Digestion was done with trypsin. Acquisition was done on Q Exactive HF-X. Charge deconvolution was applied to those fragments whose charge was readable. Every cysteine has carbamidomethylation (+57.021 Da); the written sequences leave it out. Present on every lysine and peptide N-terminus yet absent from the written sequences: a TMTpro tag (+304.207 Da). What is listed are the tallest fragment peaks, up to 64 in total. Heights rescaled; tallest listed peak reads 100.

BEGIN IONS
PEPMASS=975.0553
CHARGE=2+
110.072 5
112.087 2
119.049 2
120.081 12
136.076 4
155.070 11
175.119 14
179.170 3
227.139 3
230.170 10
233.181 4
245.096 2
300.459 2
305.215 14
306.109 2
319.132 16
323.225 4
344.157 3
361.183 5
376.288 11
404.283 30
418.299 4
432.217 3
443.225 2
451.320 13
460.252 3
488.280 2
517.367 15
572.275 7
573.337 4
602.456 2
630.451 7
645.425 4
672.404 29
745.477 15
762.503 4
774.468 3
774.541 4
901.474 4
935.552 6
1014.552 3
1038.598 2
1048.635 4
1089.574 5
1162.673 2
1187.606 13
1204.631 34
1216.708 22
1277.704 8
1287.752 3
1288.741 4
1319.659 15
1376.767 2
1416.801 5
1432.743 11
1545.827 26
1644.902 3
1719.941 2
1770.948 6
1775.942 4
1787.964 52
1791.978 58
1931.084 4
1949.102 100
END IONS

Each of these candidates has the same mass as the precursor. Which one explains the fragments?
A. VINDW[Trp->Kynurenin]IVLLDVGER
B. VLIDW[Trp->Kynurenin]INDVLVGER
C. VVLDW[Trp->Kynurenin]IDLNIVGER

Answer: B, VLIDW[Trp->Kynurenin]INDVLVGER. A count of matched b and y ions gives 7 for A, 20 for B and 7 for C.

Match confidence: 0.90
Fragment assignments:
112.087  imm R-NH3
175.119  y(1)
305.215  whole tag
344.157  y(3)-NH3
361.183  y(3)
376.288  a(1)
404.283  b(1)
443.225  y(4)-NH3
460.252  y(4)
517.367  b(2)
573.337  y(5)
602.456  a(3)
630.451  b(3)
672.404  y(6)
745.477  b(4)
901.474  y(8)
935.552  b(5)
1014.552  y(9)
1048.635  b(6)
1162.673  b(7)
1187.606  y(10)-NH3
1204.631  y(10)
1277.704  b(8)
1319.659  y(11)
1376.767  b(9)
1432.743  y(12)
1545.827  y(13)
1949.102  prec